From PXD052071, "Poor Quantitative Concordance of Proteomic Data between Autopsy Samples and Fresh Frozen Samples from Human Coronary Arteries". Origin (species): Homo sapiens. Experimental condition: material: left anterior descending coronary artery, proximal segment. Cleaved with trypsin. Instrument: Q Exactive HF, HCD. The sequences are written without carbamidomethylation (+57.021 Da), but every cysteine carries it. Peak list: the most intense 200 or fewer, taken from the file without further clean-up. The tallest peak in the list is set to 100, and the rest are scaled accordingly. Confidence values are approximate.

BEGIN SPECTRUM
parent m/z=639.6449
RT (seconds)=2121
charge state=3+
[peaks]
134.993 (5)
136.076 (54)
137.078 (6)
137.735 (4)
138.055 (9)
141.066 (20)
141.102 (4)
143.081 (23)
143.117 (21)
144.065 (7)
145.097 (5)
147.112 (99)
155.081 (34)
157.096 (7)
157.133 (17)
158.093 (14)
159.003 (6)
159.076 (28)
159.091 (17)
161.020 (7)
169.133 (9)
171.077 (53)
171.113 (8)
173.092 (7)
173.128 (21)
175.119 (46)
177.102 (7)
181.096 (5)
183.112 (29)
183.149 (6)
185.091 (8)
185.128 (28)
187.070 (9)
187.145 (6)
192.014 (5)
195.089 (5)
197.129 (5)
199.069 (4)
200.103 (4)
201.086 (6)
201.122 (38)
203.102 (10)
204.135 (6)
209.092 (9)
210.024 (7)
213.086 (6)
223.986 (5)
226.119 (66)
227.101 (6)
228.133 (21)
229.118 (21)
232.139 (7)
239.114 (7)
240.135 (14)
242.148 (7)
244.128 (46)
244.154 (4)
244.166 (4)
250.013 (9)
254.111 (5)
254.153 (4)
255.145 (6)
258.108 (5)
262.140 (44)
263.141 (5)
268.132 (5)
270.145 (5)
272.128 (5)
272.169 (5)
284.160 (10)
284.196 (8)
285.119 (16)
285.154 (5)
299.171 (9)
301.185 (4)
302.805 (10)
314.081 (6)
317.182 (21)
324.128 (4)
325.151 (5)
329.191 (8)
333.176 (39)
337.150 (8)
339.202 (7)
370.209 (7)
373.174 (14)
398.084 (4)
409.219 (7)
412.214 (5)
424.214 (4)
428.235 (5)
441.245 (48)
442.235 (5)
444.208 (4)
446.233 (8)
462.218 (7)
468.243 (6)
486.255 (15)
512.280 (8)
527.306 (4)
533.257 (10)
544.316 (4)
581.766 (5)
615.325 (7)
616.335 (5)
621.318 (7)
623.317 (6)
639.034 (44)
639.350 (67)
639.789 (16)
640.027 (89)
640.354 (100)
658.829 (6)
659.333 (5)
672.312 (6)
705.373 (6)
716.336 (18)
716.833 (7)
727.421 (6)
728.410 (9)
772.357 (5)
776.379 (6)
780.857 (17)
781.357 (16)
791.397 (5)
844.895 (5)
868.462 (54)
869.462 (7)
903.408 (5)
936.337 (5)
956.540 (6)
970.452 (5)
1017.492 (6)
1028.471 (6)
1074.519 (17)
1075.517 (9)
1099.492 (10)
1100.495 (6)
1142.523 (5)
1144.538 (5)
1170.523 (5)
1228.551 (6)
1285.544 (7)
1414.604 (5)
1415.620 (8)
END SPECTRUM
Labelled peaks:
| m/z | ion |
|---|---|
| 147.112 | y1 |
| 201.122 | a2 |
| 229.118 | b2 |
| 244.128 | y2-H2O |
| 262.140 | y2 |
| 263.141 | y2+i |
| 333.176 | y3 |
| 339.202 | b3-H2O |
| 444.208 | y4-H2O |
| 462.218 | y4 |
| 468.243 | b4-H2O |
| 486.255 | b4 |
| 533.257 | y5 |
| 658.829 | y12(2+) |
| 659.333 | y12(2+)+i |
| 672.312 | b6 |
| 716.336 | y13(2+) |
| 716.833 | y13(2+)+i |
| 780.857 | y14(2+) |
| 781.357 | y14(2+)+i |
| 1017.492 | y9 |
Possible peptides:
#1 LDKEN(deam)AIDRAEQAEADK, 0.50
#2 LDKEN(deam)ALDRAEQAEADK, 0.50
Mass alone cannot separate the I and L versions.